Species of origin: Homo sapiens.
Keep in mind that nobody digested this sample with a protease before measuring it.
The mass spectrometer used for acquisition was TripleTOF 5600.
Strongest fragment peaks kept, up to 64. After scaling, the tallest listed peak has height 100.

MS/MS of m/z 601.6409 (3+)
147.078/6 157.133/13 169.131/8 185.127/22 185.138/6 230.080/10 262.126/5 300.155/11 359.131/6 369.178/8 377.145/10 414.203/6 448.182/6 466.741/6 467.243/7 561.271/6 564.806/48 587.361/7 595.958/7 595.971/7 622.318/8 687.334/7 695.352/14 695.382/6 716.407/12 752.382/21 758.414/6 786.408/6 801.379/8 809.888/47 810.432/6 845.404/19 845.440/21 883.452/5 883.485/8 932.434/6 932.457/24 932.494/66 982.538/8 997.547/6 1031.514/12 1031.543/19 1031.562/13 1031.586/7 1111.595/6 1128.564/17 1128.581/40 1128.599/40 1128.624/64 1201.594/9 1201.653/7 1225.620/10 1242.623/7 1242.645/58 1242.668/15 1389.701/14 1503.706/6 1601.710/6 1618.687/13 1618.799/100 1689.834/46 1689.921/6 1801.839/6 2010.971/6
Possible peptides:
1. LADNFNPVSEERGKVQ - 99%
Mods: none; Calculated monoisotopic mass: 1801.8959 Da; Error: +2.8 ppm; Backbone bonds with an ion: 12 of 15; Order not shown by the fragments: R12-V15
Peak identities:
mz,ion
147.08,y1
157.13,a2
185.13,b2
230.08,internal DN
300.16,b3
377.15,internal DNF
414.20,b4
448.18,internal ADNF
466.74,y8++
561.27,b5
564.81,y10++
587.36,y5
595.96,precursor-NH3+++
695.35,y12++
716.41,y6
752.38,y13++
801.38,y14-NH3++
809.89,y14++
845.40,y15++
845.44,y7
932.49,y8
1031.54,y9
1111.60,y10-NH3
1128.60,y10
1225.62,y11-NH3
1242.65,y11
1389.70,y12
1503.71,y13
1601.71,y14-NH3
1618.80,y14
1689.83,y15